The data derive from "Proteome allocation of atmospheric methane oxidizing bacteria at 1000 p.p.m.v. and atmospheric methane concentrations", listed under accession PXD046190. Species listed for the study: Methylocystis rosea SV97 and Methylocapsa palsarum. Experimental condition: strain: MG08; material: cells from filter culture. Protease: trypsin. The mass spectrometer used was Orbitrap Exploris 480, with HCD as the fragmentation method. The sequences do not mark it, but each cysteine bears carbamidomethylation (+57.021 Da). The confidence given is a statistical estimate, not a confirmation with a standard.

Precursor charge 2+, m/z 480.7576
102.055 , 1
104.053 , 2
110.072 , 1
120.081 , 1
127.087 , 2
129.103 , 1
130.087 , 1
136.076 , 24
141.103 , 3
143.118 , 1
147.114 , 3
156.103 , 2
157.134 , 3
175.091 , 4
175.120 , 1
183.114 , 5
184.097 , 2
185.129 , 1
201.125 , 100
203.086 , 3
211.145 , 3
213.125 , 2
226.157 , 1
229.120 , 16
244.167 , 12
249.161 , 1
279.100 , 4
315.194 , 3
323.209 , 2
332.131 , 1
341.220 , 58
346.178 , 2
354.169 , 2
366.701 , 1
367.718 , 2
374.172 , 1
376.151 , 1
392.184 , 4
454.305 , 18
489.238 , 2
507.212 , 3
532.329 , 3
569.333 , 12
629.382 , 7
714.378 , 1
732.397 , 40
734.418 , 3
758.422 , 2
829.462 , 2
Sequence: DLYDLPPK - 99%
Mods: none | Elemental formula: C45H69N9O14 | Monoisotopic mass: 959.4964 Da | Explained intensity: 82% | Backbone bonds with an ion: 6 of 7 | Organism: Methylocapsa palsarum
Fragment matches: y1-18 = 129.103, y1-17 = 130.087, immonium Y = 136.076, y1 = 147.114, a2 = 201.125, LP internal = 211.145, y2-18 = 226.157, b2 = 229.120, y2 = 244.167, YD internal = 279.100, y3-18 = 323.209, y3 = 341.220, y6(2+) = 366.701, b3-18 = 374.172, b3 = 392.184, y4 = 454.305, YDLP internal = 489.238, b4 = 507.212, y5 = 569.333, y6 = 732.397